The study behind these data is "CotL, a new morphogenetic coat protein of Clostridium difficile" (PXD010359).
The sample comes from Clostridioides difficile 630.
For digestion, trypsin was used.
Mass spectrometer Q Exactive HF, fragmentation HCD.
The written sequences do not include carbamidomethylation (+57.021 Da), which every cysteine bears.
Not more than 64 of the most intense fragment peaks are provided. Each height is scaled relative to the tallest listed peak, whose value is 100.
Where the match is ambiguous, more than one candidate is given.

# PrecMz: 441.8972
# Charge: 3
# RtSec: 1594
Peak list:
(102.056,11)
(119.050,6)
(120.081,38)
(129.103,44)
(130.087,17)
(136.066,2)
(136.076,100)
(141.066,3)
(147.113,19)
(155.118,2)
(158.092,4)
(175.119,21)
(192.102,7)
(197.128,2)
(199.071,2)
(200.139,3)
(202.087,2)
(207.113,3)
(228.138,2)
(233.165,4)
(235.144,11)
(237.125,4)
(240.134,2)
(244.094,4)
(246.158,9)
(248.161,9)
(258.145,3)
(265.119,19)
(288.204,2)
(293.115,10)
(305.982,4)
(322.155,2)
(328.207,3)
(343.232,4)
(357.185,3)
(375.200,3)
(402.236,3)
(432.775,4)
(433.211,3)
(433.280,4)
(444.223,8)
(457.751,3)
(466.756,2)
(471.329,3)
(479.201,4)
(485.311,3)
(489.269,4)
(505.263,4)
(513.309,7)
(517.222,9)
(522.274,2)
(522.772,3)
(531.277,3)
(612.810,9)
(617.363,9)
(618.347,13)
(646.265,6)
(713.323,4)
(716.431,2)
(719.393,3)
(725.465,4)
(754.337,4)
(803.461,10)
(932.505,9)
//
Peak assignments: 147.11 y1+; 489.27 y4+; 617.36 y5+; 716.43 y6+; 803.46 y7+; 402.24 y7++; 932.51 y8+; 466.76 y8++; 531.28 y9++; 612.81 y10++; 129.10 y1-H2O+; 130.09 y1-NH3+; 457.75 y8-H2O++; 522.27 y9-H2O++; 235.14 a2+; 102.06 Imm-E; 136.08 Imm-Y; 522.77 y9-H2O++ 13C
What it could be: {"VYEESVKDNLK": "confident"}
Modifications: none
Formula: C58H94N14O21
Error: -1.5 ppm
Explained intensity: 49%
Cleavages seen: 8 of 10
From protein: Ketol-acid reductoisomerase (NADP(+)) (ilvC, Q18C83)
Residues: 89-99
Taxon: Clostridioides difficile
Neutral mass: 1322.670 Da
Order not fixed by the main ion series: D8-L10